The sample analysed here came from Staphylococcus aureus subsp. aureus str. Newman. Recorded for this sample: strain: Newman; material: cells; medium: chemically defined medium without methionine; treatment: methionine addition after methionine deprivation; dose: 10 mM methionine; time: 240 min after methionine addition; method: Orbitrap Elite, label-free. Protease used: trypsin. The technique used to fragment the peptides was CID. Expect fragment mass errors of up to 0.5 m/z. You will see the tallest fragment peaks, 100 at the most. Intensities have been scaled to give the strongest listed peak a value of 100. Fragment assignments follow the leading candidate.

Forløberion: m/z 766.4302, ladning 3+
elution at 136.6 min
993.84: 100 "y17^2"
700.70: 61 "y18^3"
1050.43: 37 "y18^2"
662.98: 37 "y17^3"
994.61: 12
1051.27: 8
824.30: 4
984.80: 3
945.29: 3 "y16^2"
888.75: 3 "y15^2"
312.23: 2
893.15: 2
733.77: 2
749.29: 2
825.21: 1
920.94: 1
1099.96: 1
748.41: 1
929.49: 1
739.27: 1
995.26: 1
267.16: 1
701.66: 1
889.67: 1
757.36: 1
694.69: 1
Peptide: VVLPLEGLIDMDKEISRLEK
P(correct): 90%
Calculated mass: 2296.2712 Da
Mass error: -1.1 ppm
Intensity explained: 83%
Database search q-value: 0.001
Protein: Valine--tRNA ligase (valS, A6QHJ8)
Protein positions: 801-820
Measured neutral mass: 2296.269 Da